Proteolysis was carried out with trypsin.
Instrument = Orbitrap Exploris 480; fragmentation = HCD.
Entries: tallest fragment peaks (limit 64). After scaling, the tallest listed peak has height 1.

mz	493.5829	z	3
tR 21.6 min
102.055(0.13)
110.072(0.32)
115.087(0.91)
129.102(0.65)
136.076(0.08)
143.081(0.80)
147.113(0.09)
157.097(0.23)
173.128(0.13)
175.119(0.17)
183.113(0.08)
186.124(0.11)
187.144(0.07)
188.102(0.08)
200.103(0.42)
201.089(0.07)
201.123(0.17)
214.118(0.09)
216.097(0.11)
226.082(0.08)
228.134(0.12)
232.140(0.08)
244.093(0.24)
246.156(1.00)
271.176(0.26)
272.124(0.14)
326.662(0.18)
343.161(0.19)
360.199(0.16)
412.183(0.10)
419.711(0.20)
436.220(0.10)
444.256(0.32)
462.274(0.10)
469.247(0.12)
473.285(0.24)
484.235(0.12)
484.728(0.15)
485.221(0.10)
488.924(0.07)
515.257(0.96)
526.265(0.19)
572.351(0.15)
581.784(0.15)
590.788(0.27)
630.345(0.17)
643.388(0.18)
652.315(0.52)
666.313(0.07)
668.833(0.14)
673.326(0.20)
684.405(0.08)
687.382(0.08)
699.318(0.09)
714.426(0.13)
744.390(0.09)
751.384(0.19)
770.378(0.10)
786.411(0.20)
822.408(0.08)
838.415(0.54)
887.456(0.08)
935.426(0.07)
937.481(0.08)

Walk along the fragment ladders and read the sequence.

The precursor m/z of 493.5829 at charge 3+ translates to a neutral mass of 1477.727 Da.

The y-ion series, read from the C-terminus, with a start of 19.018 (water plus a proton):
y1 175.119: +156.101 = R
y2 246.156: +71.037 = A
y(n) 515.257: +269.101 = residues not identified by this step
y(n) 652.315: +137.058 = H
y(n) 751.384: +99.069 = V
y(n) 838.415: +87.031 = S
y(n) 937.481: +99.066 = V
From the last y ion up to MH+: 541.25 = residues not identified by this step

b ions, from the N-terminus, starting at a proton (1.007):
b2 143.081: +142.074 = tentatively A + A
b3 200.103: +57.022 = G

The complement of y 937.481 lies 342.16 from b 200.103: residues not identified by this step

Combined: [142.074]G[342.16]VSVH[269.101]AR. These steps give only the mass of each gap.

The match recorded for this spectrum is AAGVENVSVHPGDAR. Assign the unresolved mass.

- AA: calculated 142.074, observed 142.074
- VEN: calculated 342.154, observed 342.16
- PGD: calculated 269.101, observed 269.101
The whole peptide comes to 1477.727 Da, against 1477.727 measured.

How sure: near certain, 99%
Peak annotations: 175.119 y1, 246.156 y2, 515.257 y5, 652.315 y6, 326.662 y6++, 751.384 y7, 838.415 y8, 419.711 y8++, 937.481 y9, 469.247 y9++, 526.265 y10++, 590.788 y11++, 668.833 y13++, 143.081 b2, 200.103 b3, 581.784 y11-H2O++, 115.087 a2, 129.102 int. GV-CO, 157.097 int. GV, 186.124 int. NV-CO, 214.118 int. NV, 216.097 int. EN-CO, 226.082 int. EN-H2O, 228.134 int. AGV, 244.093 int. EN, 343.161 int. VEN, 102.055 E immonium, 110.072 H immonium